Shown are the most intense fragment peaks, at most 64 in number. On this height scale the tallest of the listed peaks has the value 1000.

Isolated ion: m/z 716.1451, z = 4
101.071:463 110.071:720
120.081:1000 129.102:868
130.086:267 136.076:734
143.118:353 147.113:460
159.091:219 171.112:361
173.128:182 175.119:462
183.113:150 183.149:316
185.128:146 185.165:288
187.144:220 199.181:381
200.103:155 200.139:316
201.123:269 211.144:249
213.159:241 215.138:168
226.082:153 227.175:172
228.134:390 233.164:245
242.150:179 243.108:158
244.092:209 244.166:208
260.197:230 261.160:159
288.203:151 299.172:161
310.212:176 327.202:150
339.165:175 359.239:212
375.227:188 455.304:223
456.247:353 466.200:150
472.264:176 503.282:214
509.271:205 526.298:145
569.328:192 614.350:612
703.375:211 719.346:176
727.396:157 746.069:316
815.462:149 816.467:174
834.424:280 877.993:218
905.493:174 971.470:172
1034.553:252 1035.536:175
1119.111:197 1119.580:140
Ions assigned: y(1) +K at 147.113, y(5) at 614.350, y(8) +EYK at 1034.553, y(20)^3 at 746.069, b(2) +VA at 171.112, b(3) +Q at 299.172, b(5) +NL at 526.298, y(1)-H2O at 129.102, y(1)-NH3 at 130.086, b(5)-NH3 at 509.271, a(2) at 143.118, NLV internal at 327.202, immonium Q at 101.071, immonium H at 110.071, immonium Y at 136.076
Peptide: VAQNLVGPDNVHVALSLVEYKPELQK at M+1, 0.55; or VAQNLVGPDN(deam)VHVALSLVEYKPELQK, 0.15; or something else, 0.30
Measured neutral mass: 2860.551 Da (M+1 peak)

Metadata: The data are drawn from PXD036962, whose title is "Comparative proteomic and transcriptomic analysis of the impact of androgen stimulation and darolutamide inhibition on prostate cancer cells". Derived from Homo sapiens. VCaP cells lysed in 5% SDS, trypsin digestion (S-trap), high-pH reverse phase fractionation into 6 fractions, 2 h nanoLC-MS/MS on Q Exactive Plus, label-free quantification with MaxQuant. The sample: strain: VCaP; material: prostate cancer cell line. Cleavage enzyme: trypsin. Precursors were fragmented using HCD; instrument: Q Exactive Plus.